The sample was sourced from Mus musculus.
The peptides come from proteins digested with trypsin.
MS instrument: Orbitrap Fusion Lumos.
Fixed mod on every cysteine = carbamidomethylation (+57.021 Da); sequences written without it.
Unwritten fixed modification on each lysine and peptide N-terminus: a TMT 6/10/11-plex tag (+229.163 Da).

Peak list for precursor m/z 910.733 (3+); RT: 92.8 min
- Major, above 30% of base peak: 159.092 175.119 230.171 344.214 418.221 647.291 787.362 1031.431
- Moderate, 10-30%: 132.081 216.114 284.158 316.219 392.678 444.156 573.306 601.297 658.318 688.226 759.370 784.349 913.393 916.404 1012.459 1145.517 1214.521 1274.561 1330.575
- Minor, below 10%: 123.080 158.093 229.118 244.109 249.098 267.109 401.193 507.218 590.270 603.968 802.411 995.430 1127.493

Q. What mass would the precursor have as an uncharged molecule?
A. 2729.177 Da, calculated as (m/z − 1.00728) × 3.

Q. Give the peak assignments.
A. 175.119 -> y1, 418.221 -> y3, 590.270 -> y5, 647.291 -> y6, 784.349 -> y7, 392.678 -> y7^2, 913.393 -> y8, 1012.459 -> y9, 1127.493 -> y10, 1214.521 -> y11, 344.214 -> b1, 601.297 -> b3, 658.318 -> b4, 787.362 -> b5, 916.404 -> b6, 1031.431 -> b7, 1330.575 -> b10, 158.093 -> y1-NH3, 401.193 -> y3-NH3, 995.430 -> y9-NH3, 316.219 -> a1, 573.306 -> a3, 759.370 -> a5, 216.114 -> GW-CO internal, 229.118 -> DL internal, 244.109 -> GW internal, 249.098 -> EH-H2O internal, 267.109 -> EH internal, 444.156 -> PCGE internal, 688.226 -> PCGEED internal, 159.092 -> immonium W, 230.171 -> tag ion

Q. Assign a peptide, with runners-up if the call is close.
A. NPCGEEDLEGWSDVEHGGDGWR
Estimated confidence: 99%
Alternative assignments: nothing close

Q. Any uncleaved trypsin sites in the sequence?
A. No missed sites.

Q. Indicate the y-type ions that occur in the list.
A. y1, y3, y5, y6, y7, y8, y9, y10 and y11.